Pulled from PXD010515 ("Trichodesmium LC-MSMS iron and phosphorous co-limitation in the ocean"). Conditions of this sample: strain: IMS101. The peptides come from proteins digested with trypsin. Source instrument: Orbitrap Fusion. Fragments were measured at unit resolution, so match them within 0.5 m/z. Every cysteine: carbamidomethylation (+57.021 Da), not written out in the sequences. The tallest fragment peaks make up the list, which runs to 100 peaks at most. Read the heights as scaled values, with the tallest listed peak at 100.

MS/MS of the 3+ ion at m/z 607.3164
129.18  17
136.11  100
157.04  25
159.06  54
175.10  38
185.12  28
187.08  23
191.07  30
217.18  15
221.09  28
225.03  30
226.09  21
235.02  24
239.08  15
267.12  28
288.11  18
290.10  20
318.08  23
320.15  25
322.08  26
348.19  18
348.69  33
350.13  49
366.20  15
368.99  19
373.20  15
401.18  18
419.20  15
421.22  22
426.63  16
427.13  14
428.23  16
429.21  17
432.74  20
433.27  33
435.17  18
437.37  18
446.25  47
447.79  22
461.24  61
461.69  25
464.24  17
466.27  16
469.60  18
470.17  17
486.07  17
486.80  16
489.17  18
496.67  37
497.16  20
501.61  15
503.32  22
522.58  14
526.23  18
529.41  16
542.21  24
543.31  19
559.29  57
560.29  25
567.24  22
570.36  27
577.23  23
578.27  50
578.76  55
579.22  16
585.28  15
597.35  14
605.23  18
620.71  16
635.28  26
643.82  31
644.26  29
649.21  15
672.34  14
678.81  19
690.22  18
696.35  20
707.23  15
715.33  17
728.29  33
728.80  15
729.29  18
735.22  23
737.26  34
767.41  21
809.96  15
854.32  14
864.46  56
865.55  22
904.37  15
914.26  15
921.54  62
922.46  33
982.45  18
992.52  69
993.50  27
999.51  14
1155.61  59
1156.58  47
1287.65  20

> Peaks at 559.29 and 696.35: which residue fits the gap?
The spacing comes out at 137.06. That corresponds to histidine (H), residue mass 137.06.

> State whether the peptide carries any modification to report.
No modifications to list.

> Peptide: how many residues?
Number of residues: 16.

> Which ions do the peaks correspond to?
imm. Y (136.11), y10 (992.52), y9 (921.54), y9^2 (461.24), y11 (1155.61), y5 (559.29), y8 (864.46), y11^2 (578.76), imm. W (159.06), y11+i (1156.58), y4 (446.25), y1 (175.10), y10^2 (496.67), y13^2 (737.26), y6^2 (348.69), y9+i (922.46), y12^2 (643.82), b2 (185.12), y10+i (993.50), y1-H2O or a2 (157.04), y5+i (560.29), a3 (320.15), y8+i (865.55), y7 (767.41), y8^2 (432.74), y6 (696.35), y2 (288.11), b3 (348.19), y4-NH3 (429.21), y4-H2O (428.23)

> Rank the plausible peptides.
1. LAYWMYAGPAHIGTLR (prob. 99%)

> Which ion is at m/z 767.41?
The peak at m/z 767.41 is y7: the last 7 residues (AHIGTLR), charge 1+.

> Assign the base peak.
The peak at m/z 136.11 is assigned to imm. Y, which represents the immonium ion of tyrosine.